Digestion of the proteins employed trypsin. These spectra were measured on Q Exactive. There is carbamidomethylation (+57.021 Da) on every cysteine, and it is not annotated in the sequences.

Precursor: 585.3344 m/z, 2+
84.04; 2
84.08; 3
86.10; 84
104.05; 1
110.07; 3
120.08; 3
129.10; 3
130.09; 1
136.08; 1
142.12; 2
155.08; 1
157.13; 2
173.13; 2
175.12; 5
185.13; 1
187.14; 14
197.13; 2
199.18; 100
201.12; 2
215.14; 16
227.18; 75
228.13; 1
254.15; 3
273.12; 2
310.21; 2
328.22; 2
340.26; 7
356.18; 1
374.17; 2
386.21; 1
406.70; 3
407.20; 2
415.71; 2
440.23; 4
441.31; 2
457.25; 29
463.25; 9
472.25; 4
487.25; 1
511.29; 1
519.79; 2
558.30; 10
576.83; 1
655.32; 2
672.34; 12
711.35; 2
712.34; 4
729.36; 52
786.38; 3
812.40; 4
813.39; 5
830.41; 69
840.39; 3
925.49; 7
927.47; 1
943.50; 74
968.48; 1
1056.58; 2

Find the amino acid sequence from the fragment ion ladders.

In neutral form, the 2+ precursor at m/z 585.3344 has a mass of 1168.654 Da.

Here is the y series, read from the C-terminus and starting from water plus a proton (19.018):
y1 175.12: +156.10 = R
y? 457.25: +282.13 = a gap, not read here
y? 558.30: +101.05 = T
y? 672.34: +114.04 = N
y? 729.36: +57.02 = G
y? 830.41: +101.05 = T
y? 943.50: +113.09 = L/I
y? 1056.58: +113.08 = L/I
Last y ion to MH+: 113.08 = L/I

b ions in order from the N-terminus, measured from a proton (1.007):
b2 227.18: +226.17 = a mass that would fit L/I + L/I
b3 340.26: +113.08 = L/I
b4 441.31: +101.05 = T

Partial sequence: LLLTGNT[282.13 Da]R. Read L as L or I.

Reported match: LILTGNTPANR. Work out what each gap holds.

282.13: PAN, 282.133 by calculation
The peptide's calculated mass is 1168.656 Da.

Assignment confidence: very strong
Peaks accounted for: 86.10 -> imm. L/I, 175.12 -> y1, 187.14 -> internal-LT-CO, 197.13 -> internal-LT-H2O, 199.18 -> a2, 215.14 -> internal-LT, 227.18 -> b2, 273.12 -> internal-TGN, 310.21 -> internal-ILT-H2O, 328.22 -> internal-ILT, 340.26 -> b3, 356.18 -> y7-H2O^2, 374.17 -> internal-TGNT, 386.21 -> internal-LTGN, 406.70 -> y8-H2O^2, 407.20 -> y8-NH3^2, 415.71 -> y8^2, 440.23 -> y4-NH3, 441.31 -> b4, 457.25 -> y4, 463.25 -> y9-H2O^2, 472.25 -> y9^2, 519.79 -> y10-H2O^2, 558.30 -> y5, 655.32 -> y6-NH3, 672.34 -> y6, 711.35 -> y7-H2O, 712.34 -> y7-NH3, 729.36 -> y7, 812.40 -> y8-H2O, 813.39 -> y8-NH3, 830.41 -> y8, 925.49 -> y9-H2O, 943.50 -> y9, 1056.58 -> y10